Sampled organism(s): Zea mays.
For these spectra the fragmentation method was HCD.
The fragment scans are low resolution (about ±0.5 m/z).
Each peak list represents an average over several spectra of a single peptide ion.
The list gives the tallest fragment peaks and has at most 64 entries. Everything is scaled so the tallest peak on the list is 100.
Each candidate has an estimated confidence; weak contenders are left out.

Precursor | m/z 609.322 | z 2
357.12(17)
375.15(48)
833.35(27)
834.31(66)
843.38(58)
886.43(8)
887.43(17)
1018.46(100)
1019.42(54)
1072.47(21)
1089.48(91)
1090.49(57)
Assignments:
ion	m/z
y10	1018.46
y11	1089.48
y8	834.31
b9	843.38
y11 M+1	1090.49
y10 M+1	1019.42
y3	375.15
y11-NH3	1072.47
y3-H2O	357.12
y9-H2O	887.43
Candidate sequences:
#1 KALAETGGDIDK, probability 0.90
Elemental formula: C51H88N14O20 | Theoretical neutral mass: 1216.6299 Da | Share of listed intensity explained: 94% | Backbone bonds with an ion: 4 of 11 | Order not fixed by the main ion series: L3-A4, E5-D9, I10-K12